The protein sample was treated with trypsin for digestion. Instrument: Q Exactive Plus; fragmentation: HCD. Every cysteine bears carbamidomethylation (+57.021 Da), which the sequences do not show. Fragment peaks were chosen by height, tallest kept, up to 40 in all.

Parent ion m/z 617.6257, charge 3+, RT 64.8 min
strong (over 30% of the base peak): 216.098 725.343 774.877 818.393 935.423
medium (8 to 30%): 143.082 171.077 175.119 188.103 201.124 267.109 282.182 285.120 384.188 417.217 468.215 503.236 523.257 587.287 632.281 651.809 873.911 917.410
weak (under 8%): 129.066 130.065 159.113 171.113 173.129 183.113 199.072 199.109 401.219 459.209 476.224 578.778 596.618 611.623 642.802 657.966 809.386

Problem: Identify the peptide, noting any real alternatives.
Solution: NTSVFEQPDEFRPER 0.99

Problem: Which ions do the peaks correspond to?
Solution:
175.119  y1
401.219  y3
417.217  y6²⁺
523.257  y8²⁺
587.287  y9²⁺
651.809  y10²⁺
725.343  y11²⁺
774.877  y12²⁺
818.393  y13²⁺
216.098  b2
578.778  y9-NH3²⁺
642.802  y10-H2O²⁺
809.386  y13-H2O²⁺
199.072  b2-NH3
285.120  b3-H2O
384.188  b4-H2O
188.103  a2
611.623  prec-H2O³⁺

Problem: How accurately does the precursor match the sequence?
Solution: Compared with the calculated m/z (617.6271), the error amounts to -2.3 ppm.

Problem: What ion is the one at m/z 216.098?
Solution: The peak at m/z 216.098 is assigned to b2, which represents the first 2 residues (NT), charge 1+.